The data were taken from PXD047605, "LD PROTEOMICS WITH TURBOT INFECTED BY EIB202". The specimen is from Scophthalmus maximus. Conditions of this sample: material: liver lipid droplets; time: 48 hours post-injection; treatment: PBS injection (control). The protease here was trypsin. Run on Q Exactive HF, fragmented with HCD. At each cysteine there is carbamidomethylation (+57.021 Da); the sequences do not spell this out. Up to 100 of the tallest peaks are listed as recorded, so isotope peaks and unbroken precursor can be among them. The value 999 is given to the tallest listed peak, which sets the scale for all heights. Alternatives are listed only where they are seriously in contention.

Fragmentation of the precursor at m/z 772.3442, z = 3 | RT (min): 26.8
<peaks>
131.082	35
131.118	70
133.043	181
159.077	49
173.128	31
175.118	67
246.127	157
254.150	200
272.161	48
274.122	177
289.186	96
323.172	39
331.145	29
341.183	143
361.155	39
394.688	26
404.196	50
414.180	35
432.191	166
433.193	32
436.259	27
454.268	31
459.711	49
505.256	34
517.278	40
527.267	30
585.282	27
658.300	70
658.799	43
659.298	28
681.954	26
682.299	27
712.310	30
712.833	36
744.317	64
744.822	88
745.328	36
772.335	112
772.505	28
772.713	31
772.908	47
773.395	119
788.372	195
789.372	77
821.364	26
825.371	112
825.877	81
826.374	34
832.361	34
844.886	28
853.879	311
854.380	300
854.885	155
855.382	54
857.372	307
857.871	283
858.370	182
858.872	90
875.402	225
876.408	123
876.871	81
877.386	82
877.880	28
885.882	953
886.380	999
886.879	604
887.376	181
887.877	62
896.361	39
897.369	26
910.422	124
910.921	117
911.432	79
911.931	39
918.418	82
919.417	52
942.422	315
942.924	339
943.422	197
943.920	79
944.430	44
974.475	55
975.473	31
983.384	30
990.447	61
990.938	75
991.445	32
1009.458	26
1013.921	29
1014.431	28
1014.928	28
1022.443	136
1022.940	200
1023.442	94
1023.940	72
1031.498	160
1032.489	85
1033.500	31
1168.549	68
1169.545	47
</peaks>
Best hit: ASLCIGPEGDM(+15.99)HGVSPGECAVR
Match probability: 99%
Modified residues: oxidation on M11
Molecular formula: C93H151N29O34S3
Share of listed intensity explained: 84%
Peptide ends: one end was not made by the enzyme
Order not fixed by the main ion series: A1-S2, P7-E8, G9-D10, P16-E18, C19-V21
Fragment matches: a2 at 131.08; immonium C(cam) at 133.04; b2 at 159.08; y1 at 175.12; LC-CO internal at 246.13; b3-H2O at 254.15; b3 at 272.16; LC internal at 274.12; CIG internal at 331.15; GVSP internal at 341.18; SLC internal at 361.16; y7²⁺ at 394.69; a4 at 404.20; b4-H2O at 414.18; b4 at 432.19; b4 M+1 at 433.19; y4 at 505.26; b5-H2O at 527.27; y12²⁺ at 658.30; y12²⁺ M+1 at 658.80; y12²⁺ M+2 at 659.30; y14²⁺ at 744.32; y14²⁺ M+1 at 744.82; y14²⁺ M+2 at 745.33; y7 at 788.37; y7 M+1 at 789.37; y16-CH4SO²⁺ at 825.37; y16-CH4SO²⁺ M+1 at 825.88; y16-CH4SO²⁺ M+2 at 826.37; b17-H2O²⁺ at 832.36; y17-CH4SO²⁺ at 853.88; y17-CH4SO²⁺ M+1 at 854.38; y17-CH4SO²⁺ M+2 at 854.89; y17-CH4SO²⁺ M+3 at 855.38; y16²⁺ at 857.37; y16²⁺ M+1 at 857.87; y16²⁺ M+2 at 858.37; y16²⁺ M+3 at 858.87; y8 at 875.40; y8 M+1 at 876.41; y17-H2O²⁺ at 876.87; y17²⁺ at 885.88; y17²⁺ M+1 at 886.38; y17²⁺ M+2 at 886.88; y17²⁺ M+3 at 887.38; y18-CH4SO²⁺ at 910.42; y18-CH4SO²⁺ M+1 at 910.92; y18²⁺ at 942.42; y18²⁺ M+1 at 942.92; y18²⁺ M+2 at 943.42; y18²⁺ M+3 at 943.92; y9 at 974.48; y9 M+1 at 975.47; y19-NH3²⁺ at 1013.92; y19-NH3²⁺ M+1 at 1014.43; y19-NH3²⁺ M+2 at 1014.93; y19²⁺ at 1022.44; y19²⁺ M+1 at 1022.94; y19²⁺ M+2 at 1023.44; y19²⁺ M+3 at 1023.94; y10 at 1031.50; y11 at 1168.55; y11 M+1 at 1169.55